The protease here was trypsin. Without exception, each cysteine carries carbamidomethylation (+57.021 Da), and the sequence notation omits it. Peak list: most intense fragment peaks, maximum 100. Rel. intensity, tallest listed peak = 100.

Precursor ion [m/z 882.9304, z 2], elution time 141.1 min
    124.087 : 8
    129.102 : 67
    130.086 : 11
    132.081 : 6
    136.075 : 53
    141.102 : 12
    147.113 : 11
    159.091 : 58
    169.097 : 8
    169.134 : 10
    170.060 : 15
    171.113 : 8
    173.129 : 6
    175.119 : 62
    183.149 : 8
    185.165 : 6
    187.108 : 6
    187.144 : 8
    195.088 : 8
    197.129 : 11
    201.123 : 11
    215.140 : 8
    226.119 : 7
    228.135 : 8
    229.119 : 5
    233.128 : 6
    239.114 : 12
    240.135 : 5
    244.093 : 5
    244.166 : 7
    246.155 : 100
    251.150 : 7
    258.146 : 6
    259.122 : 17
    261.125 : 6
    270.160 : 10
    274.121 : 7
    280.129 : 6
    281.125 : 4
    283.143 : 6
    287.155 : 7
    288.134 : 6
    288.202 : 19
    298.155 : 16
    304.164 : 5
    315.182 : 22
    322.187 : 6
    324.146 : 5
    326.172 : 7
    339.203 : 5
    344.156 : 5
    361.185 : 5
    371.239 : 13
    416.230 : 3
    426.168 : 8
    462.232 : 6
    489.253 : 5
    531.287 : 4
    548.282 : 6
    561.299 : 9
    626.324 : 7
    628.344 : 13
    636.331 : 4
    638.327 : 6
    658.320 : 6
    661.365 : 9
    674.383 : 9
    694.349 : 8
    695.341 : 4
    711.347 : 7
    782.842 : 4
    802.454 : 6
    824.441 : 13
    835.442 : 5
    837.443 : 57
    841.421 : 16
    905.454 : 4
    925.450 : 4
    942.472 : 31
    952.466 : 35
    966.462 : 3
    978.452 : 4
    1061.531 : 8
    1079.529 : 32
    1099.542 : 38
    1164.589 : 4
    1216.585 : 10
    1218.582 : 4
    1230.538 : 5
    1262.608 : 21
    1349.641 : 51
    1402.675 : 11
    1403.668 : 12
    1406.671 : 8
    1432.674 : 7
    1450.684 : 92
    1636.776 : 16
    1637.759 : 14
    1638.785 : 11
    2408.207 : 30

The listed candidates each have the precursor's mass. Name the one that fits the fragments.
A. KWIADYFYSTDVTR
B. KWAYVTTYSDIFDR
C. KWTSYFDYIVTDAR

C
Matched fragment ions of the b and y series: 5 for A, 5 for B and 15 for C.

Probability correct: 0.99
Fragment ions: {"y1": 175.119, "y2": 246.155, "y3": 361.185, "y4": 462.232, "y5": 561.299, "y6": 674.383, "y7": 837.443, "y8": 952.466, "y9": 1099.542, "y10": 1262.608, "y11": 1349.641, "y12": 1450.684, "y13": 1636.776, "b2": 315.182, "b3": 416.230, "y3-NH3": 344.156, "y12-H2O": 1432.674, "b2-NH3": 298.155, "internal VT-CO": 173.129, "internal VT": 201.123, "internal WT": 288.134, "internal YFD": 426.168, "Y immonium": 136.075, "W immonium": 159.091}